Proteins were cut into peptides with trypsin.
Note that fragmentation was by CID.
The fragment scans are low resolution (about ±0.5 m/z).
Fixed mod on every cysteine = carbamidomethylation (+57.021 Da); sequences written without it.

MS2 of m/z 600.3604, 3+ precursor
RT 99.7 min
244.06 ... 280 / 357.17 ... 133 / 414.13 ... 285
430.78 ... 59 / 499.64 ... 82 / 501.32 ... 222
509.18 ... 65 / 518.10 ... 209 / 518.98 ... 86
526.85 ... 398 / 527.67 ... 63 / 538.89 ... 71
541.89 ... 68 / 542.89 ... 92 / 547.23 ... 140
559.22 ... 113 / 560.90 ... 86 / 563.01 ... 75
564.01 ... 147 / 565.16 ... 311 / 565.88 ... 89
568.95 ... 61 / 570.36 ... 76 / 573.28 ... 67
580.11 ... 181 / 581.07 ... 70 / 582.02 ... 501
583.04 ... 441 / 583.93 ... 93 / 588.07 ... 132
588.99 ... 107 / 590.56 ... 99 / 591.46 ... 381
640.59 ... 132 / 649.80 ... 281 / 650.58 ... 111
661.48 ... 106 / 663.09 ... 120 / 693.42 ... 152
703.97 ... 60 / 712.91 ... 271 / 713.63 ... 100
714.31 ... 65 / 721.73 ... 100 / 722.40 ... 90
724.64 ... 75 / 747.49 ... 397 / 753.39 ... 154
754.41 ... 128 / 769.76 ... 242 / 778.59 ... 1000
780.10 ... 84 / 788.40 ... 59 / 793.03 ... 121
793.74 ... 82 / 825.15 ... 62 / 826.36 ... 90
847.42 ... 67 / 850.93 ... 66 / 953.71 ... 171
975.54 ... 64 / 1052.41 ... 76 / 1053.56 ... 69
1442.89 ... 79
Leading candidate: LQTALLLAEVFVSGLPK - 0.99
Mods: none
Chemical formula: C85H143N19O23
Theoretical neutral mass: 1798.0604 Da
Precursor error: -0.6 ppm
Matched intensity: 47%
Precursor neutral mass: 1798.059 Da
Residues whose order the peaks leave open: L1-L6, F11-V12, S13-G14, P16-K17
What each peak is:
y2	244.06
y3	357.17
y4 or b4	414.13
y5	501.32
b5-H2O	509.18
b10^2+	526.85
y11^2+	580.11
b11-H2O^2+	591.46
b12^2+	649.80
y13^2+ or b13^2+	693.42
b14-H2O^2+	712.91
b14^2+	721.73
y7	747.49
b7	753.39
b15^2+	778.59
b9	953.71
y9	975.54
b10	1052.41
b14	1442.89